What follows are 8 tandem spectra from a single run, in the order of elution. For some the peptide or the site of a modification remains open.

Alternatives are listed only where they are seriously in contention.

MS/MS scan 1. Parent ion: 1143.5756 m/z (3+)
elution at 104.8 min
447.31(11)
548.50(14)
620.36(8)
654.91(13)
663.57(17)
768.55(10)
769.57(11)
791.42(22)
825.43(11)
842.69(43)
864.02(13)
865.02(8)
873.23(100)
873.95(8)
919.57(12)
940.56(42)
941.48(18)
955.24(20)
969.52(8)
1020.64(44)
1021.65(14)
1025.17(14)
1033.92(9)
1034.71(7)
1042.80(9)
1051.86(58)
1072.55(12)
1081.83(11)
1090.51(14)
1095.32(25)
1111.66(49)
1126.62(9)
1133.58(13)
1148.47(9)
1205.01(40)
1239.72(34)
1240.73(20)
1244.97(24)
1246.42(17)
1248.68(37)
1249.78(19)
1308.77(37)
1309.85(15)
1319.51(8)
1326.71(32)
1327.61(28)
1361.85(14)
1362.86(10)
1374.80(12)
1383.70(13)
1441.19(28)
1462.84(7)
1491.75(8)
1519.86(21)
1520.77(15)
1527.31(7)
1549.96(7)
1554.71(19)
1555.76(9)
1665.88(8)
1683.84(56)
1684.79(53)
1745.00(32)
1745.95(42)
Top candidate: [TMT6plex]-TSNHVGN[Deamidated]GEISPMEPQGTLDITQQDTAK[TMT6plex] isolated at M+1, probable; [TMT6plex]-TSN[Deamidated]HVGNGEISPMEPQGTLDITQQDTAK[TMT6plex] isolated at M+1, unlikely
PTMs: a TMT 6/10/11-plex tag on the N-terminus, deamidation on N7 and a TMT 6/10/11-plex tag on K28 | Matched intensity: 84%
Assignments for the leading candidate:
447.31(11) y2
548.50(14) y3
620.36(8) b10(2+)
654.91(13) ?
663.57(17) y4
768.55(10) b5
769.57(11) ?
791.42(22) y5
825.43(11) b6
842.69(43) b14(2+)
864.02(13) y14-H2O(2+)
865.02(8) ?
873.23(100) y14(2+)
873.95(8) ?
919.57(12) y6
940.56(42) b7
941.48(18) b7 iso1
955.24(20) b16(2+)
969.52(8) a8
1020.64(44) y7
1021.65(14) y7 iso1
1025.17(14) b18-H2O(2+)
1033.92(9) ?
1034.71(7) ?
1042.80(9) y17-H2O(2+)
1051.86(58) y17(2+)
1072.55(12) ?
1081.83(11) ?
1090.51(14) b19(2+)
1095.32(25) y18(2+)
1111.66(49) ?
1126.62(9) b9
1133.58(13) y8
1148.47(9) b20(2+)
1205.01(40) b21(2+)
1239.72(34) b10
1240.73(20) b10 iso1
1244.97(24) y21(2+)
1246.42(17) ?
1248.68(37) y9
1249.78(19) y9 iso1
1308.77(37) b11-H2O
1309.85(15) b11-H2O iso1
1319.51(8) b23(2+)
1326.71(32) b11
1327.61(28) b11 iso1
1361.85(14) y10
1362.86(10) y10 iso1
1374.80(12) ?
1383.70(13) ?
1441.19(28) ?
1462.84(7) y11
1491.75(8) ?
1519.86(21) y12
1520.77(15) y12 iso1
1527.31(7) ?
1549.96(7) ?
1554.71(19) b13
1555.76(9) b13 iso1
1665.88(8) b14-H2O
1683.84(56) b14
1684.79(53) b14 iso1
1745.00(32) y14
1745.95(42) y14 iso1

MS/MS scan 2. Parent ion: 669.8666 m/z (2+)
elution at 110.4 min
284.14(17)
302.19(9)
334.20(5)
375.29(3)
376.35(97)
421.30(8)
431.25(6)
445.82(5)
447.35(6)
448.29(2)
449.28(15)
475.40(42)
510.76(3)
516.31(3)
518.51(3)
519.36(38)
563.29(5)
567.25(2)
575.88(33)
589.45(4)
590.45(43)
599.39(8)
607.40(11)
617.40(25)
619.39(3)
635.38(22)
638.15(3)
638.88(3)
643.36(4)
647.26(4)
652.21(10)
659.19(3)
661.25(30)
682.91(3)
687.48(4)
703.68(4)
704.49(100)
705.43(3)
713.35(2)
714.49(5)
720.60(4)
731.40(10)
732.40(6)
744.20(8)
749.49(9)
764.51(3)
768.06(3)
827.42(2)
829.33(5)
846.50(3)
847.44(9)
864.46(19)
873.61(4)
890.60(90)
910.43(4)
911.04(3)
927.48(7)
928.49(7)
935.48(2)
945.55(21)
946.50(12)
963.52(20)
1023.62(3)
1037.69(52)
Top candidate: TSIFWNDVK[TMT6plex], confident
PTMs: a TMT 6/10/11-plex tag on K9 | Matched intensity: 83% | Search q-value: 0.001
Assignments:
284.14(17) b3-H2O
302.19(9) b3
334.20(5) ?
375.29(3) ?
376.35(97) y1
421.30(8) a4
431.25(6) b4-H2O
445.82(5) y5(2+)
447.35(6) ?
448.29(2) ?
449.28(15) b4
475.40(42) y2
510.76(3) ?
516.31(3) ?
518.51(3) ?
519.36(38) y6(2+)
563.29(5) ?
567.25(2) ?
575.88(33) y7(2+)
589.45(4) ?
590.45(43) y3
599.39(8) ?
607.40(11) a5
617.40(25) b5-H2O
619.39(3) y8(2+)
635.38(22) b5
638.15(3) ?
638.88(3) ?
643.36(4) ?
647.26(4) ?
652.21(10) ?
659.19(3) ?
661.25(30) p-H2O(2+)
682.91(3) ?
687.48(4) y4-NH3
703.68(4) ?
704.49(100) y4
705.43(3) y4 iso1
713.35(2) ?
714.49(5) ?
720.60(4) ?
731.40(10) b6-H2O
732.40(6) ?
744.20(8) ?
749.49(9) b6
764.51(3) ?
768.06(3) ?
827.42(2) ?
829.33(5) ?
846.50(3) b7-H2O
847.44(9) b7-NH3
864.46(19) b7
873.61(4) y5-NH3
890.60(90) y5
910.43(4) ?
911.04(3) ?
927.48(7) ?
928.49(7) ?
935.48(2) ?
945.55(21) b8-H2O
946.50(12) ?
963.52(20) b8
1023.62(3) ?
1037.69(52) y6

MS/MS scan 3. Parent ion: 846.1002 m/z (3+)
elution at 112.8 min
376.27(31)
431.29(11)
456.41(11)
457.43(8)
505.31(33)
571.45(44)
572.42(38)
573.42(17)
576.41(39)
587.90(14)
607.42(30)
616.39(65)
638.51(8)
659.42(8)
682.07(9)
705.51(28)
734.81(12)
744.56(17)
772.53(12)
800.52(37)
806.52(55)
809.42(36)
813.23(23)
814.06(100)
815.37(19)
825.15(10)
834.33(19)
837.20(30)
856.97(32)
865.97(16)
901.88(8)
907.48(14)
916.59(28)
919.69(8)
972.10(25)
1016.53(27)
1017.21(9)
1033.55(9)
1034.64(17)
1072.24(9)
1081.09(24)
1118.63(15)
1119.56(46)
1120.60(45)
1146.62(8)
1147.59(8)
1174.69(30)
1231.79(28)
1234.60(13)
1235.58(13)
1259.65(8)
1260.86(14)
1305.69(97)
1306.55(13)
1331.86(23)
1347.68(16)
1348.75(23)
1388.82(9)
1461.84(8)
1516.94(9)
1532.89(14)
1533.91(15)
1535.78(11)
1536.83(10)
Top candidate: [TMT6plex]-TQTAIAS[Formyl]EDMPNTLTEAEK[TMT6plex], possible; [TMT6plex]-T[Formyl]QTAIASEDMPNTLTEAEK[TMT6plex], unlikely; [TMT6plex]-TQT[Formyl]AIASEDMPNTLTEAEK[TMT6plex], unlikely
Assignments for the leading candidate:
376.27(31) y1
431.29(11) a2
456.41(11) ?
457.43(8) ?
505.31(33) y2
571.45(44) ?
572.42(38) ?
573.42(17) ?
576.41(39) y3
587.90(14) b9(2+)
607.42(30) y9-H2O(2+)
616.39(65) y9(2+)
638.51(8) ?
659.42(8) ?
682.07(9) y10(2+)
705.51(28) y4
734.81(12) ?
744.56(17) b5
772.53(12) ?
800.52(37) b13-H2O(2+)
806.52(55) y5
809.42(36) b13(2+)
813.23(23) ?
814.06(100) ?
815.37(19) ?
825.15(10) ?
834.33(19) ?
837.20(30) ?
856.97(32) b14-H2O(2+)
865.97(16) b14(2+)
901.88(8) ?
907.48(14) b15-H2O(2+)
916.59(28) b15(2+)
919.69(8) y6
972.10(25) b16-H2O(2+)
1016.53(27) b17(2+)
1017.21(9) ?
1033.55(9) ?
1034.64(17) ?
1072.24(9) b18-H2O(2+)
1081.09(24) b18(2+)
1118.63(15) ?
1119.56(46) ?
1120.60(45) ?
1146.62(8) ?
1147.59(8) ?
1174.69(30) b9
1231.79(28) y9
1234.60(13) ?
1235.58(13) ?
1259.65(8) ?
1260.86(14) ?
1305.69(97) b10
1306.55(13) b10 iso1
1331.86(23) ?
1347.68(16) ?
1348.75(23) ?
1388.82(9) ?
1461.84(8) ?
1516.94(9) ?
1532.89(14) ?
1533.91(15) ?
1535.78(11) ?
1536.83(10) ?

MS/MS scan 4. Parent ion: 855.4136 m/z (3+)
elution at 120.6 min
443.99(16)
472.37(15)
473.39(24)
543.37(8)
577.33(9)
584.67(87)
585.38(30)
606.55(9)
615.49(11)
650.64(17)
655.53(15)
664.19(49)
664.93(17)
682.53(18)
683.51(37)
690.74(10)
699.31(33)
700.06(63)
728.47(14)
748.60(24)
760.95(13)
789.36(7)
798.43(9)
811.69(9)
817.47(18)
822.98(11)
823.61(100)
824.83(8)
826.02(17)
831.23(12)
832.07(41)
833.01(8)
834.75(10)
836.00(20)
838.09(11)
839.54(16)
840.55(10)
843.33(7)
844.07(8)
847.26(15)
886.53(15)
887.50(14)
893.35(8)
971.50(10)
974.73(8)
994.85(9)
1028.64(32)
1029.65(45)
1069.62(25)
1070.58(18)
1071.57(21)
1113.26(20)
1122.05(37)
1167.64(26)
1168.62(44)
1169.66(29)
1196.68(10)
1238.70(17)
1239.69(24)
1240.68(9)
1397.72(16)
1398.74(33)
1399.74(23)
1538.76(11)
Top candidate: [TMT6plex]-RLSDS[Phospho]PVFDAPPSPPDSLSDR, possible; [TMT6plex]-RLS[Phospho]DSPVFDAPPSPPDSLSDR, unlikely
Assignments for the leading candidate:
443.99(16) y8(2+)
472.37(15) ?
473.39(24) ?
543.37(8) ?
577.33(9) y5
584.67(87) y11(2+)
585.38(30) ?
606.55(9) b8(2+)
615.49(11) ?
650.64(17) b10-H3PO4(2+)
655.53(15) ?
664.19(49) b9(2+)
664.93(17) ?
682.53(18) ?
683.51(37) ?
690.74(10) ?
699.31(33) b10(2+)
700.06(63) ?
728.47(14) ?
748.60(24) ?
760.95(13) ?
789.36(7) y7
798.43(9) ?
811.69(9) ?
817.47(18) ?
822.98(11) p-H3PO4(3+)
823.61(100) ?
824.83(8) ?
826.02(17) ?
831.23(12) ?
832.07(41) ?
833.01(8) ?
834.75(10) ?
836.00(20) ?
838.09(11) ?
839.54(16) b14-H3PO4(2+)
840.55(10) ?
843.33(7) ?
844.07(8) ?
847.26(15) ?
886.53(15) y8
887.50(14) ?
893.35(8) ?
971.50(10) ?
974.73(8) ?
994.85(9) b16(2+)
1028.64(32) ?
1029.65(45) ?
1069.62(25) ?
1070.58(18) ?
1071.57(21) ?
1113.26(20) ?
1122.05(37) ?
1167.64(26) y11
1168.62(44) ?
1169.66(29) ?
1196.68(10) ?
1238.70(17) y12
1239.69(24) ?
1240.68(9) ?
1397.72(16) b10
1398.74(33) ?
1399.74(23) ?
1538.76(11) ?

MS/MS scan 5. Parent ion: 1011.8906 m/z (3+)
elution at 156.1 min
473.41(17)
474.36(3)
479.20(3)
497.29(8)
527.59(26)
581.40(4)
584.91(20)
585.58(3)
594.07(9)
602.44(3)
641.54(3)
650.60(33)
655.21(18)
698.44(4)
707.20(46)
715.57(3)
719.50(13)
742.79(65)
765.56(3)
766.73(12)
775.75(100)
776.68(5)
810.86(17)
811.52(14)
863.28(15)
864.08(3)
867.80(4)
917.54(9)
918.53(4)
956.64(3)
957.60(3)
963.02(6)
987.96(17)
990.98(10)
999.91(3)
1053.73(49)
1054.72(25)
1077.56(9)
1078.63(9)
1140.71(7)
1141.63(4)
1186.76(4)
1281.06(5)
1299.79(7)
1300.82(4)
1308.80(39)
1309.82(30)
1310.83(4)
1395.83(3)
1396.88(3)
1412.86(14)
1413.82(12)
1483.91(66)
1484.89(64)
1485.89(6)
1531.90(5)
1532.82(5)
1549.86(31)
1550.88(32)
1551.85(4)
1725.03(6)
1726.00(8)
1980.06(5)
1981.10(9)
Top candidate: [TMT6plex]-ADTTTPTPTAILAPGSPASPPGSLEPK[TMT6plex] isolated at M+1, confident
PTMs: a TMT 6/10/11-plex tag on the N-terminus and a TMT 6/10/11-plex tag on K27 | Matched intensity: 84% | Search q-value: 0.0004
Assignments:
473.41(17) y2
474.36(3) y2 iso1
479.20(3) ?
497.29(8) ?
527.59(26) y8(2+)
581.40(4) ?
584.91(20) ?
585.58(3) ?
594.07(9) b10(2+)
602.44(3) y3
641.54(3) ?
650.60(33) b11(2+)
655.21(18) y11(2+)
698.44(4) ?
707.20(46) b12(2+)
715.57(3) y4
719.50(13) b5
742.79(65) b13(2+)
765.56(3) ?
766.73(12) y14-H2O(2+)
775.75(100) y14(2+)
776.68(5) ?
810.86(17) y15(2+) or b15-H2O(2+)
811.52(14) ?
863.28(15) b16(2+)
864.08(3) ?
867.80(4) y16(2+)
917.54(9) b7
918.53(4) b7 iso1
956.64(3) y7
957.60(3) ?
963.02(6) ?
987.96(17) ?
990.98(10) b19(2+)
999.91(3) ?
1053.73(49) y8
1054.72(25) y8 iso1
1077.56(9) ?
1078.63(9) ?
1140.71(7) y9
1141.63(4) y9 iso1
1186.76(4) b10
1281.06(5) ?
1299.79(7) b11
1300.82(4) b11 iso1
1308.80(39) y11
1309.82(30) y11 iso1
1310.83(4) ?
1395.83(3) y12
1396.88(3) y12 iso1
1412.86(14) b12
1413.82(12) b12 iso1
1483.91(66) b13
1484.89(64) b13 iso1
1485.89(6) ?
1531.90(5) y14-H2O
1532.82(5) y14-H2O iso1
1549.86(31) y14
1550.88(32) y14 iso1
1551.85(4) ?
1725.03(6) b16
1726.00(8) ?
1980.06(5) b19
1981.10(9) ?

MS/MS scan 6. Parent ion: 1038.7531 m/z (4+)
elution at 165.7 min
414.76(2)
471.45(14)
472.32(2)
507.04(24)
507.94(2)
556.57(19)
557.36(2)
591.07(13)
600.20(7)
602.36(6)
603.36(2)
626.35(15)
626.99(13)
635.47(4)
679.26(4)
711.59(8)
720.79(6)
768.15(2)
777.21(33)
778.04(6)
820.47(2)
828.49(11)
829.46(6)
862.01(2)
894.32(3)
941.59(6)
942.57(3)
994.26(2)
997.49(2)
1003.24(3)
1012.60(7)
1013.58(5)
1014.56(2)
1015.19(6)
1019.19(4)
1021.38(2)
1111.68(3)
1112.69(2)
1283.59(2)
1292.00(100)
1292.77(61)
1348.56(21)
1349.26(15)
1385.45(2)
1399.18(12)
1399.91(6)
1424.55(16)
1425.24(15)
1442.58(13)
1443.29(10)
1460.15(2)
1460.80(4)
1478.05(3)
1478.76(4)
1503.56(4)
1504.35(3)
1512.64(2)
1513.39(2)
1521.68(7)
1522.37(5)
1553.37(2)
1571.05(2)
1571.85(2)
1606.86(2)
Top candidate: [TMT6plex]-EENPEIAVSASTIPEQIQSLSVHDSQGPPNAN[Deamidated]EDYR, possible; [TMT6plex]-EENPEIAVSASTIPEQIQSLSVHDSQGPPN[Deamidated]ANEDYR, unlikely; [TMT6plex]-EENPEIAVSASTIPEQIQSLSVHDSQ[Deamidated]GPPNANEDYR, unlikely
Assignments for the leading candidate:
414.76(2) ?
471.45(14) b6(2+)
472.32(2) ?
507.04(24) b7(2+)
507.94(2) ?
556.57(19) b8(2+)
557.36(2) ?
591.07(13) ?
600.20(7) ?
602.36(6) b3
603.36(2) b3 iso1
626.35(15) ?
626.99(13) ?
635.47(4) ?
679.26(4) ?
711.59(8) ?
720.79(6) ?
768.15(2) ?
777.21(33) b13-H2O(2+)
778.04(6) ?
820.47(2) ?
828.49(11) b5
829.46(6) b5 iso1
862.01(2) ?
894.32(3) ?
941.59(6) b6
942.57(3) b6 iso1
994.26(2) y18(2+)
997.49(2) ?
1003.24(3) ?
1012.60(7) b7
1013.58(5) b7 iso1
1014.56(2) ?
1015.19(6) ?
1019.19(4) ?
1021.38(2) ?
1111.68(3) b8
1112.69(2) b8 iso1
1283.59(2) ?
1292.00(100) y23(2+)
1292.77(61) ?
1348.56(21) y12
1349.26(15) ?
1385.45(2) ?
1399.18(12) ?
1399.91(6) ?
1424.55(16) ?
1425.24(15) ?
1442.58(13) y26(2+)
1443.29(10) ?
1460.15(2) ?
1460.80(4) ?
1478.05(3) y27(2+)
1478.76(4) ?
1503.56(4) ?
1504.35(3) ?
1512.64(2) ?
1513.39(2) ?
1521.68(7) ?
1522.37(5) ?
1553.37(2) ?
1571.05(2) ?
1571.85(2) ?
1606.86(2) ?

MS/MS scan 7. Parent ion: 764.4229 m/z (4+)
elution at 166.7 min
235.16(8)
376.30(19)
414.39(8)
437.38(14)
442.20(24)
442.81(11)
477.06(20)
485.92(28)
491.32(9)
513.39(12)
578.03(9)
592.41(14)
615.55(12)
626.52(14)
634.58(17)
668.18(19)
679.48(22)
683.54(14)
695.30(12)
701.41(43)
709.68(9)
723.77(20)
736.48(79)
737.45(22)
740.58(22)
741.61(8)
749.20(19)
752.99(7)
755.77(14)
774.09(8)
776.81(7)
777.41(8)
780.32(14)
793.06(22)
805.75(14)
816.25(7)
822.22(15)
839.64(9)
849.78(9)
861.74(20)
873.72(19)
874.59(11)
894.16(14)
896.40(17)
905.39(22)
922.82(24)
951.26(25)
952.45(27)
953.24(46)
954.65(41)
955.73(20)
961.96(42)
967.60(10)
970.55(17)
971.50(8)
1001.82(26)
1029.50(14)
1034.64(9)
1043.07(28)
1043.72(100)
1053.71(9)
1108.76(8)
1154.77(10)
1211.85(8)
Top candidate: [TMT6plex]-ALVLGGVDVTGPHLYSIYPHGSTDK[TMT6plex], confident
PTMs: a TMT 6/10/11-plex tag on the N-terminus and a TMT 6/10/11-plex tag on K25 | Matched intensity: 55% | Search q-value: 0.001 | Termini: one end was not made by the enzyme
Assignments:
235.16(8) ?
376.30(19) y1
414.39(8) b2
437.38(14) y6(2+)
442.20(24) ?
442.81(11) ?
477.06(20) ?
485.92(28) y7(2+)
491.32(9) y2
513.39(12) b3
578.03(9) ?
592.41(14) y3
615.55(12) ?
626.52(14) b4
634.58(17) ?
668.18(19) ?
679.48(22) y4
683.54(14) b5
695.30(12) ?
701.41(43) y17(3+)
709.68(9) ?
723.77(20) b13(2+)
736.48(79) y5
737.45(22) y5 iso1
740.58(22) b6
741.61(8) b6 iso1
749.20(19) ?
752.99(7) ?
755.77(14) ?
774.09(8) b20(3+)
776.81(7) ?
777.41(8) ?
780.32(14) b14(2+)
793.06(22) ?
805.75(14) y12(2+)
816.25(7) ?
822.22(15) ?
839.64(9) b7
849.78(9) ?
861.74(20) b15(2+)
873.72(19) ?
874.59(11) ?
894.16(14) ?
896.40(17) ?
905.39(22) b16(2+)
922.82(24) y14(2+)
951.26(25) y15(2+)
952.45(27) ?
953.24(46) ?
954.65(41) b8
955.73(20) b8 iso1
961.96(42) b17(2+)
967.60(10) ?
970.55(17) y7
971.50(8) y7 iso1
1001.82(26) y16(2+)
1029.50(14) ?
1034.64(9) ?
1043.07(28) ?
1043.72(100) ?
1053.71(9) b9
1108.76(8) y18(2+)
1154.77(10) b10
1211.85(8) b11

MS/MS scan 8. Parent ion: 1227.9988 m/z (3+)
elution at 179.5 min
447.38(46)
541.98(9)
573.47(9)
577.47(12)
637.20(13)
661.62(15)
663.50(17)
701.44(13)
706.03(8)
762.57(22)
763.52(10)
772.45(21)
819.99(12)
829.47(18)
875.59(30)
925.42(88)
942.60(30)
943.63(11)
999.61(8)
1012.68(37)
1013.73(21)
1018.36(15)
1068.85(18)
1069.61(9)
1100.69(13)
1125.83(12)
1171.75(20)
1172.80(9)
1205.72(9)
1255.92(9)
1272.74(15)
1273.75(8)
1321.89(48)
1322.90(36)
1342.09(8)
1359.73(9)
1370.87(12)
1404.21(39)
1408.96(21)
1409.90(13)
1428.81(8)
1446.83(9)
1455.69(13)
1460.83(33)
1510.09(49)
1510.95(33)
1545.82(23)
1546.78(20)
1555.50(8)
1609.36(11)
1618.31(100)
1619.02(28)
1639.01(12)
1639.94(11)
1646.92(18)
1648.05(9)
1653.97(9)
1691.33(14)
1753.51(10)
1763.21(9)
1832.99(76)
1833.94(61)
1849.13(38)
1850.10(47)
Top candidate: [TMT6plex]-AGSGAGAAGLGTATSSVTGEPIETSPVIHLVTDAK[TMT6plex] isolated at M+1, confident
PTMs: a TMT 6/10/11-plex tag on the N-terminus and a TMT 6/10/11-plex tag on K35 | Matched intensity: 86% | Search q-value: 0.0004
Assignments:
447.38(46) y2
541.98(9) ?
573.47(9) b5
577.47(12) ?
637.20(13) ?
661.62(15) y10(2+)
663.50(17) y4
701.44(13) b7
706.03(8) ?
762.57(22) y5
763.52(10) y5 iso1
772.45(21) b8
819.99(12) y13(2+)
829.47(18) b9
875.59(30) y6
925.42(88) y15(2+)
942.60(30) b10
943.63(11) b10 iso1
999.61(8) b11
1012.68(37) y7
1013.73(21) y7 iso1
1018.36(15) y17(2+)
1068.85(18) y18(2+)
1069.61(9) ?
1100.69(13) b12
1125.83(12) y8
1171.75(20) b13 or b25-H2O(2+)
1172.80(9) ?
1205.72(9) ?
1255.92(9) y22(2+)
1272.74(15) b14
1273.75(8) b14 iso1
1321.89(48) y10
1322.90(36) y10 iso1
1342.09(8) y24(2+)
1359.73(9) b15
1370.87(12) ?
1404.21(39) b29(2+)
1408.96(21) y11
1409.90(13) y11 iso1
1428.81(8) b16-H2O
1446.83(9) b16
1455.69(13) y27(2+)
1460.83(33) ?
1510.09(49) b31(2+) or y12
1510.95(33) ?
1545.82(23) b17
1546.78(20) b17 iso1
1555.50(8) ?
1609.36(11) ?
1618.31(100) b33(2+)
1619.02(28) y32(2+)
1639.01(12) y13
1639.94(11) y13 iso1
1646.92(18) b18
1648.05(9) b18 iso1
1653.97(9) ?
1691.33(14) y34(2+)
1753.51(10) ?
1763.21(9) ?
1832.99(76) b20
1833.94(61) b20 iso1
1849.13(38) y15
1850.10(47) y15 iso1

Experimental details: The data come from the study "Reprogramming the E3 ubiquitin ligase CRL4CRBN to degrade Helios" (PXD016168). Taxon: Homo sapiens. Experimental condition: run type: fraction series; strain: Jurkat; material: cells; health: T-cell acute lymphoblastic leukemia cell line; time: 4 hours; tmt channels: vehicle (DMSO) x3, ALV1 1 µM, ALV2 1 µM; fraction: 12. The protein sample was treated with trypsin for digestion. The peptide ions were fragmented by CID; the mass spectrometer was Orbitrap Fusion Lumos. The fragment scans are low resolution (about ±0.5 m/z).